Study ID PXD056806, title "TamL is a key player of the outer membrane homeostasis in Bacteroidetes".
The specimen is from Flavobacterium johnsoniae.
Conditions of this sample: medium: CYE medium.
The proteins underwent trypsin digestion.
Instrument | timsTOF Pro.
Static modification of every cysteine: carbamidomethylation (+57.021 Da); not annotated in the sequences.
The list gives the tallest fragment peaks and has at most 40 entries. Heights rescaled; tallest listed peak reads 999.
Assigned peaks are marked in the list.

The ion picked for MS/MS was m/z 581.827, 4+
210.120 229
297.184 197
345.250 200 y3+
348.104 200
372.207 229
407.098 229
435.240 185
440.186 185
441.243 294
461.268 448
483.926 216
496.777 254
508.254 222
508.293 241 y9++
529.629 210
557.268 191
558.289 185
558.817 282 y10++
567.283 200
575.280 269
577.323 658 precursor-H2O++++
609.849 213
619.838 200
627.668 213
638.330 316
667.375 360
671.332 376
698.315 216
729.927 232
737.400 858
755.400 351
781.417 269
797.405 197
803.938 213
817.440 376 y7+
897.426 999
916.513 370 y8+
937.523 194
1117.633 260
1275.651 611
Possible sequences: {"QVVVEKPVNNTTVVNDKDVVK": 0.90}
PTMs: none; Chemical formula: C101H174N28O34; Calculated mass: 2323.2747 Da; Share of listed intensity explained: 18%; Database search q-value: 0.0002; Species: Flavobacterium johnsoniae; Measured neutral mass: 2323.279 Da